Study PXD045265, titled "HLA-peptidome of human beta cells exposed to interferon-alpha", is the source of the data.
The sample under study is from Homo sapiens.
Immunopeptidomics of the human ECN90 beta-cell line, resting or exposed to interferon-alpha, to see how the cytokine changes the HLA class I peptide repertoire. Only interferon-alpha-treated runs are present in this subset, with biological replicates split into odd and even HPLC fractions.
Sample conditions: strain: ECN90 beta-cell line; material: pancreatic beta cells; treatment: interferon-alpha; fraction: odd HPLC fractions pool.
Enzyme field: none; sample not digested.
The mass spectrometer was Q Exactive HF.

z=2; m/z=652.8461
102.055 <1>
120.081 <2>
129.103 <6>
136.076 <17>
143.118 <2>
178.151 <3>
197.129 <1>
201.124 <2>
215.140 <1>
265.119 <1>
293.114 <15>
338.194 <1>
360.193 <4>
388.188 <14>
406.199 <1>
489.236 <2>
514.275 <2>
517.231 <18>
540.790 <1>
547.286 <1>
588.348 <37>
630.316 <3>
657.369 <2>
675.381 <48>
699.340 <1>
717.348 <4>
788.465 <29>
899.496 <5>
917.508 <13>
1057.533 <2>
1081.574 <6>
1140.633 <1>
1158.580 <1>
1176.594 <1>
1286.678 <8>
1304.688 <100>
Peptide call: (pyro)-QLYELSPSRTK
Certainty: almost certain, 99%
PTMs: cyclisation to pyroglutamate on the N-terminus
Elemental formula: C58H93N15O19
Monoisotopic mass: 1303.6772 Da
Share of listed intensity explained: 92%
Bonds covered: 7 of 10
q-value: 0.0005
Neutral mass: 1303.678 Da
Order not shown by the fragments: Q1-L2, P7-R9
Assigned peaks: 102.055 [immonium E], 129.103 [y1-H2O+], 136.076 [immonium Y], 197.129 [a2+], 201.124 [internal LS], 265.119 [internal YE-CO], 293.114 [internal YE], 338.194 [y6++], 360.193 [a3+], 388.188 [b3+], 406.199 [internal LYE], 489.236 [a4+], 517.231 [b4+], 540.790 [y9++], 588.348 [y5+], 630.316 [b5+], 657.369 [y6-H2O+], 675.381 [y6+], 699.340 [b6-H2O+], 717.348 [b6+], 788.465 [y7+], 899.496 [y8-H2O+], 917.508 [y8+], 1057.533 [b9+], 1158.580 [b10+], 1304.688 [prec+]